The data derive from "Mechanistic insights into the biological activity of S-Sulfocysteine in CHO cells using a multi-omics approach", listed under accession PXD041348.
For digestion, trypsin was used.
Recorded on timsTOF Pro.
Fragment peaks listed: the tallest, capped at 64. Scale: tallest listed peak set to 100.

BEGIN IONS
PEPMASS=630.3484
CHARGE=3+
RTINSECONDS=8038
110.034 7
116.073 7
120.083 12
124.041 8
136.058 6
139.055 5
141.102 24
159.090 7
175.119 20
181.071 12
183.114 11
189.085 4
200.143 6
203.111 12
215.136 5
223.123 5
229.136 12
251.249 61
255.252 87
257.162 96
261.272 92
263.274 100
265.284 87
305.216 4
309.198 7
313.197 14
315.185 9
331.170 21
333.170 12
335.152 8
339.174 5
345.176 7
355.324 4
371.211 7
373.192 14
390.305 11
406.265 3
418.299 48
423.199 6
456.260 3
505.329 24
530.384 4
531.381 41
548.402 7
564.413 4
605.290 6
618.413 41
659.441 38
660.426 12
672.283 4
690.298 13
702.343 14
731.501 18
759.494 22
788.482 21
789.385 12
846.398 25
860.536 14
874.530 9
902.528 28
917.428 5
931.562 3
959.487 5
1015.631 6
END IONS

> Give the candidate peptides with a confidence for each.
(+304.21)-ILEVVNQVQEEER 0.99

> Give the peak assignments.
{"175.12": "y(1)", "305.22": "intact tag", "390.31": "a(1)", "418.30": "b(1)", "531.38": "b(2)", "660.43": "b(3)", "690.30": "y(5)", "759.49": "b(4)", "789.39": "y(6)", "917.43": "y(7)"}
Probably mixed in: (+304.21)-TVLLEALGSPSEDVR (3+, m/z 630.69): b(2) 505.33, y(5) 605.29, b(3) 618.41, y(6) 702.34, b(4) 731.50, y(8) 846.40, b(5) 860.54